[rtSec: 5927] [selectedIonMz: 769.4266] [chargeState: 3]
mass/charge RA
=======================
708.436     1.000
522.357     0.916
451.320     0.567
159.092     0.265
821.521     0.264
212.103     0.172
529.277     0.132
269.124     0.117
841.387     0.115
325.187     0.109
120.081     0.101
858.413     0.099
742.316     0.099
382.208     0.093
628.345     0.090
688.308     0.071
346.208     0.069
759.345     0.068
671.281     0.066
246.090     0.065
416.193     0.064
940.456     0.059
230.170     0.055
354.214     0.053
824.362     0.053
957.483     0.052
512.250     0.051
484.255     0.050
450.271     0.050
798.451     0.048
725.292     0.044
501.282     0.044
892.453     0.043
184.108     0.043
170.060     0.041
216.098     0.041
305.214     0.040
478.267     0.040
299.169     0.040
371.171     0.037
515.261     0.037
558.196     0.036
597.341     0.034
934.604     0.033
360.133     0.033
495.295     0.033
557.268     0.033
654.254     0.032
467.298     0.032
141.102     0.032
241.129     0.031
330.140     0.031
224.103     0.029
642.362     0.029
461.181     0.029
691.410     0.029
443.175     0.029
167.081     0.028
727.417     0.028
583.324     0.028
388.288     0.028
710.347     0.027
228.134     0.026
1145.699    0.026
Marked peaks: 120.081 -> imm(F) | 159.092 -> imm(W) | 184.108 -> int PN-CO | 212.103 -> int PN | 216.098 -> int NT | 228.134 -> int NL | 246.090 -> b2+ | 269.124 -> int GPN | 299.169 -> int NLA | 305.214 -> whole tag | 325.187 -> int PNL | 330.140 -> int NNT | 346.208 -> y3-NH3++ | 360.133 -> b3+ | 382.208 -> int GPNL | 416.193 -> int FGPN | 443.175 -> b4-H2O+ | 451.320 -> y1+ | 461.181 -> b4+ | 522.357 -> y2+ | 558.196 -> b5-NH3+ | 671.281 -> b6-NH3+ | 688.308 -> b6+ | 691.410 -> y3-NH3+ | 708.436 -> y3+ | 742.316 -> b7-NH3+ | 759.345 -> b7+ | 821.521 -> y4+ | 841.387 -> b8-NH3+ | 858.413 -> b8+ | 934.604 -> y5+ | 940.456 -> b9-NH3+ | 957.483 -> b9+ | 1145.699 -> y7+
Best candidate: MNNTNLAVVFGPNLLWAK[TMTpro], 99%
Modifications: a TMTpro tag on K18
Precursor error: +0.1 ppm
Explained intensity: 79%
Organism: Rattus norvegicus
Observed mass: 2305.258 Da

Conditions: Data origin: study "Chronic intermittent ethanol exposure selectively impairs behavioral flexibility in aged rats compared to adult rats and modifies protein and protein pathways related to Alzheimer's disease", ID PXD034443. Source organism: Rattus norvegicus. Sample conditions: material: hippocampus; time: young adult (8 weeks old at start); tmt mix: ethanol gavage and water gavage rats; fraction: 19. Cleavage enzyme: trypsin. MS instrument: Q Exactive HF.